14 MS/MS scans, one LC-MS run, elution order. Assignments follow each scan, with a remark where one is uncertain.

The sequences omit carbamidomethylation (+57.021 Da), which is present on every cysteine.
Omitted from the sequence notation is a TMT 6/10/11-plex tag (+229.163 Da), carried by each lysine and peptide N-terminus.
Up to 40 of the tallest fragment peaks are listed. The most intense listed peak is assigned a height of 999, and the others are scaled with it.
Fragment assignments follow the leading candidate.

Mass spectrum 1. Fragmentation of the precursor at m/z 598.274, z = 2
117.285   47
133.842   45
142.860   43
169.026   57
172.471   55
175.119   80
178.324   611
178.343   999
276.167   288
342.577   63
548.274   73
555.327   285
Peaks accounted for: 175.119 -> y1 +R, 276.167 -> y2 +T, 548.274 -> b3 +GTC
First choice: GTCPCDTR
P(correct): 65%
Also possible: another sequence or form 35%

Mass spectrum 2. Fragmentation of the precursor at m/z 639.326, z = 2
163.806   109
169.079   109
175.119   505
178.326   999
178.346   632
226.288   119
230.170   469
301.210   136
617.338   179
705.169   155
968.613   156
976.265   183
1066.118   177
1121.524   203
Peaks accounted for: nothing assigned
First choice: no reliable match

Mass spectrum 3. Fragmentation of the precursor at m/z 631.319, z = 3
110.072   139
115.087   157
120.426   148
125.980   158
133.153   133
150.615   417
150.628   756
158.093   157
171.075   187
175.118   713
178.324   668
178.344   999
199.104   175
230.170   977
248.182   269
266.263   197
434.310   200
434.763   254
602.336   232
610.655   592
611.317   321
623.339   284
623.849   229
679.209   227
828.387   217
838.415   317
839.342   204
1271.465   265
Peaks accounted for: nothing assigned
First choice: none found

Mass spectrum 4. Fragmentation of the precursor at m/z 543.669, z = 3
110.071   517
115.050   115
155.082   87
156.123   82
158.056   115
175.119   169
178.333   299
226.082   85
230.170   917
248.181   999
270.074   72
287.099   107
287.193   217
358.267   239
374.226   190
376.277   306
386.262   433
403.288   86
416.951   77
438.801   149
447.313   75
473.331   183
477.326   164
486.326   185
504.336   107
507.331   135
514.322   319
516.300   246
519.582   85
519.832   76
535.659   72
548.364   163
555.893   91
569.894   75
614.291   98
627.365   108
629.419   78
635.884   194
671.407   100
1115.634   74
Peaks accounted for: nothing assigned
First choice: none found

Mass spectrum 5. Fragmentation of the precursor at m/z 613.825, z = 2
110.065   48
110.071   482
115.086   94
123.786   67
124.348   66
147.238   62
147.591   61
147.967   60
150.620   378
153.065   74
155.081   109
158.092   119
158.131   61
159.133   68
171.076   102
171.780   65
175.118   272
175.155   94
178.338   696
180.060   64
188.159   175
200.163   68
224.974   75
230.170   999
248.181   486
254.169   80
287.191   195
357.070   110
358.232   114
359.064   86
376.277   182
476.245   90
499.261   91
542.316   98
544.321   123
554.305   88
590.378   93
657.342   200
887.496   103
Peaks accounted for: nothing assigned
First choice: no peptide assigned

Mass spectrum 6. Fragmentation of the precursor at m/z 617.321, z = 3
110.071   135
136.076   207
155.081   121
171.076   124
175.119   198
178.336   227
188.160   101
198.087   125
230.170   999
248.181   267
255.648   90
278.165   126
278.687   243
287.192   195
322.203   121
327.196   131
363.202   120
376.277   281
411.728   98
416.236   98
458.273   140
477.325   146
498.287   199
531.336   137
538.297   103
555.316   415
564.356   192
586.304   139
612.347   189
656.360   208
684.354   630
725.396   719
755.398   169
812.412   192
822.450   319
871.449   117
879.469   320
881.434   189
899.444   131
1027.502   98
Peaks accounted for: nothing assigned
First choice: not identified

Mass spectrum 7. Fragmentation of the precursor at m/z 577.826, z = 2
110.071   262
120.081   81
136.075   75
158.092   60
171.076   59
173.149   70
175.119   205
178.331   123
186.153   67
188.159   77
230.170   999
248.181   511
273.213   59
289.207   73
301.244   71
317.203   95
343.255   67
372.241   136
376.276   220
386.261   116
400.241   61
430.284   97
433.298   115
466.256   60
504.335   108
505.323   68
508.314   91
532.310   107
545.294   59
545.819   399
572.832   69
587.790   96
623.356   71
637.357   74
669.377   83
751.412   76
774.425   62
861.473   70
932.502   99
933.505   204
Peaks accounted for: nothing assigned
First choice: unknown

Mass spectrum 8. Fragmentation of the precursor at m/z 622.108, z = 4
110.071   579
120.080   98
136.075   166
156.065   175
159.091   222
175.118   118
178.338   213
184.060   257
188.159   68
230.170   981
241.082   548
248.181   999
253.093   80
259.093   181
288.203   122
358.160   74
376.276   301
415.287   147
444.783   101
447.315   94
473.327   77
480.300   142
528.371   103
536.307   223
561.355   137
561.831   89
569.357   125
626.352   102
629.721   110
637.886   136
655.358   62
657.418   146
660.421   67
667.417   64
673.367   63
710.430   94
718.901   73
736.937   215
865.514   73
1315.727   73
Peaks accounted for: nothing assigned
First choice: none found

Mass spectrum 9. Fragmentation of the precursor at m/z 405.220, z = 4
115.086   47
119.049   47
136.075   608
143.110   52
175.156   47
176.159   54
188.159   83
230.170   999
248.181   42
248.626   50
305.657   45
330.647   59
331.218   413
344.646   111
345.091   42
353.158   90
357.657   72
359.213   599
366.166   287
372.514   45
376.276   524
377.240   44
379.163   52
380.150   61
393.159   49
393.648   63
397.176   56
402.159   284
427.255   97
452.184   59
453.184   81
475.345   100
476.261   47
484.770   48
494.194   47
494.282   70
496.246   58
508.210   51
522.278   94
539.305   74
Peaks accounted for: nothing assigned
First choice: unidentified

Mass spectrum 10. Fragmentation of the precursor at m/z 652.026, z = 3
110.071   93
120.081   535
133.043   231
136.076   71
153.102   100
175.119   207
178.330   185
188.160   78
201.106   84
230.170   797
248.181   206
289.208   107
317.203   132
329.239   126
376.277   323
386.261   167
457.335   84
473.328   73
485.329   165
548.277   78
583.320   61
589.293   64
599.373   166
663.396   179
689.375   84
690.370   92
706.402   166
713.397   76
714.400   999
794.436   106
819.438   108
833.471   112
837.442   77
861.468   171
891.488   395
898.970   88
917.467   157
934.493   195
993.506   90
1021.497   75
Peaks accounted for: nothing assigned
First choice: no confident match

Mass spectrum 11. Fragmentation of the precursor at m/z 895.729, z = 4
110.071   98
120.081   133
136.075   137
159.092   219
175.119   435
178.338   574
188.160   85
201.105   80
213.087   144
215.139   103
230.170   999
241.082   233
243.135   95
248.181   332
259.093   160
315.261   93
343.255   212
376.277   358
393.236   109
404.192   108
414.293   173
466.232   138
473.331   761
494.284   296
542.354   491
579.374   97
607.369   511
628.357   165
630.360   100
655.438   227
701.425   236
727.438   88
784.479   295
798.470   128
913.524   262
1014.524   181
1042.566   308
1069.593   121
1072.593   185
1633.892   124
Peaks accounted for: 376.277 -> y1 +K, 628.357 -> b5, 727.438 -> b6 +V, 798.470 -> b7 +A, 1069.593 -> b10 +VGD, 913.524 -> y6-18, 110.071 -> imm. H, 159.092 -> imm. W, 230.170 -> intact tag
First choice: AAQAGVAVGDWVLSIDGENAGSLTHIEAQNK
P(correct): 60%
Also possible: another sequence or form 40%

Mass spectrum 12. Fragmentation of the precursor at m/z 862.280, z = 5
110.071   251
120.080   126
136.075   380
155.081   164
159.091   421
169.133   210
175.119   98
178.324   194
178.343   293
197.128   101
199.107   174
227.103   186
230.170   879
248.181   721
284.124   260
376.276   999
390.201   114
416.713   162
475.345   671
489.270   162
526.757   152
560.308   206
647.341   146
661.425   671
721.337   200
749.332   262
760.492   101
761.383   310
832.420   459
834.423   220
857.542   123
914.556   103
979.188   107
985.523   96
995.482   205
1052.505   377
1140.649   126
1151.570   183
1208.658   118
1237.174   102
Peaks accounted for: nothing assigned
First choice: no peptide assigned

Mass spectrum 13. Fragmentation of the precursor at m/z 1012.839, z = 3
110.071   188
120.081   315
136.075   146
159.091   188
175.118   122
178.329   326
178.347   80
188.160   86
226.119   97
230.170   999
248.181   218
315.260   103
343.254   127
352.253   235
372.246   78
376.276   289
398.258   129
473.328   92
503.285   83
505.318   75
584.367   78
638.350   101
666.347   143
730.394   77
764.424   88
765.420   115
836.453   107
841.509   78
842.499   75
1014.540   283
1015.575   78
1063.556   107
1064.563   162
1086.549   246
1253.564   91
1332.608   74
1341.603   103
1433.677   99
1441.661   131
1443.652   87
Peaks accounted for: nothing assigned
First choice: not identified

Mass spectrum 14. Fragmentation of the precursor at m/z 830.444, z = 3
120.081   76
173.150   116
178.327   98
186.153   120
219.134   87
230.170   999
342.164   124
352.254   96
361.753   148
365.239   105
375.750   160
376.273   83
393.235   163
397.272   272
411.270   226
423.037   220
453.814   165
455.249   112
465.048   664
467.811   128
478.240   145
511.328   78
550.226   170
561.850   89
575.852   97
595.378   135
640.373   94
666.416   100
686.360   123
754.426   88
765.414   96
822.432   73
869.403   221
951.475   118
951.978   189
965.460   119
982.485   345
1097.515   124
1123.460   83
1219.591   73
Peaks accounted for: nothing assigned
First choice: no confident match

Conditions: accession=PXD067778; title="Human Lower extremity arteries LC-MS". Sample species: Homo sapiens. The study screens proteins in lower extremity arteries from patients with type 2 diabetes and from non-diabetic controls to find therapeutic targets for diabetic vascular complications. Three diabetic and three control artery samples, obtained at amputation, were labelled with a 6-plex TMT and measured together in repeated injections. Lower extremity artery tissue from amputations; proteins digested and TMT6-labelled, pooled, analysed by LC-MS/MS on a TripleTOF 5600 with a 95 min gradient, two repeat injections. Recorded for this sample: material: lower extremity artery. Proteolysis: trypsin. Peptides were fragmented with HCD and the spectra were recorded on TripleTOF 5600.